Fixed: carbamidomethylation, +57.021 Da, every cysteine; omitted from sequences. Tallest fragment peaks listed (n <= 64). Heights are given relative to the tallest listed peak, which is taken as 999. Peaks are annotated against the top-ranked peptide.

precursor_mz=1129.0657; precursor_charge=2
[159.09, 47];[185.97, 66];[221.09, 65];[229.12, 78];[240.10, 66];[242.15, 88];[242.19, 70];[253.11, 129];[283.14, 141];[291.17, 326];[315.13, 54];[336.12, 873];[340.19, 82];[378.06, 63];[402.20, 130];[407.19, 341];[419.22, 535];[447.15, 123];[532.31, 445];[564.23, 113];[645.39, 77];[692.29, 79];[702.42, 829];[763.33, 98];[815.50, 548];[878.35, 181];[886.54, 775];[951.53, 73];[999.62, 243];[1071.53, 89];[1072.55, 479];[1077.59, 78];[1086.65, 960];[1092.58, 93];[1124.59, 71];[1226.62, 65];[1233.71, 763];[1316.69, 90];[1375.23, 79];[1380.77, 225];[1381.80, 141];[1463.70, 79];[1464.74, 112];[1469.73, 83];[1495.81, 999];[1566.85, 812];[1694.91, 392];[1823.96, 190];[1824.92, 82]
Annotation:
* 291.17 = y3 +GSK
* 419.22 = y4 +Q
* 532.31 = y5 +I
* 645.39 = y6 +L
* 702.42 = y7 +G
* 815.50 = y8 +L
* 886.54 = y9 +A
* 999.62 = y10 +L
* 1086.65 = y11 +S
* 1233.71 = y12 +F
* 1380.77 = y13 +F
* 221.09 = b2 +YG
* 336.12 = b3 +D
* 564.23 = b5 +VE
* 692.29 = b6 +Q
* 763.33 = b7 +A
* 402.20 = y4-NH3
* 229.12 = internal VE
* 242.15 = internal IQ
Proposed sequence: YGDVEQANFFSLALGLIQGSK
Conf.: highly likely, 90%
Also possible: none
PTMs: none
Error: -11.4 ppm
Backbone bonds with an ion: 16 of 20
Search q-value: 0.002
Species: Nematostella vectensis

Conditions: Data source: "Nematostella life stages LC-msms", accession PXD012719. The material is from Nematostella vectensis. Proteolysis: trypsin. MS/MS acquired on Q Exactive. Fragment m/z values are singly charged equivalents where a charge could be assigned, and as recorded otherwise.